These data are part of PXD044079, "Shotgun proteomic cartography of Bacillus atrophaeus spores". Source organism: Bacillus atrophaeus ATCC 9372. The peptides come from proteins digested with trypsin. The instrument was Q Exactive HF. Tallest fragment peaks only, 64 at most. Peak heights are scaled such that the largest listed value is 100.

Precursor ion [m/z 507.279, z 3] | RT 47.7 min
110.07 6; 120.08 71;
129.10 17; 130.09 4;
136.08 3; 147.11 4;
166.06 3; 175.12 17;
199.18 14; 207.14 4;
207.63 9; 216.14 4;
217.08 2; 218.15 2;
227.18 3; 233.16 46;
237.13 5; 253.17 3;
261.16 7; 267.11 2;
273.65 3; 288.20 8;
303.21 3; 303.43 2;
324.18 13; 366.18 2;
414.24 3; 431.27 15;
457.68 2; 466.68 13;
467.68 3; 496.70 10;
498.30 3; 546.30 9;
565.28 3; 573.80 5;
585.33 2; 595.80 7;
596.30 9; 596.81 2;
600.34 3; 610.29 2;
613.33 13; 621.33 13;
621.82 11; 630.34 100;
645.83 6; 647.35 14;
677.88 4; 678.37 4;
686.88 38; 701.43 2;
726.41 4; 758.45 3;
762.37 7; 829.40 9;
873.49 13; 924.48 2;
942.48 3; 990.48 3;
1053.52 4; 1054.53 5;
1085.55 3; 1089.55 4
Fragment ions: 175.12 y1; 303.21 y2; 431.27 y3; 216.14 y3++; 546.30 y4; 273.65 y4++; 647.35 y5; 324.18 y5++; 762.37 y6; 990.48 y8; 573.80 y9++; 630.34 y10++; 686.88 y11++; 261.16 b2; 758.45 b6; 873.49 b7; 1089.55 b9; 414.24 y3-NH3; 207.63 y3-NH3++; 565.28 y9-NH3++; 621.33 y10-H2O++; 621.82 y10-NH3++; 677.88 y11-H2O++; 678.37 y11-NH3++; 233.16 a2; 199.18 int II-CO; 217.08 int DT; 227.18 int II; 498.30 int IRVE; 120.08 immonium F
Proposed peptide: FIIRVEDTDQKR (secure)
Molecular formula: C66H110N20O21
Species: Bacillus atrophaeus
Observed mass: 1518.815 Da
Residues whose order the peaks leave open: V5-E6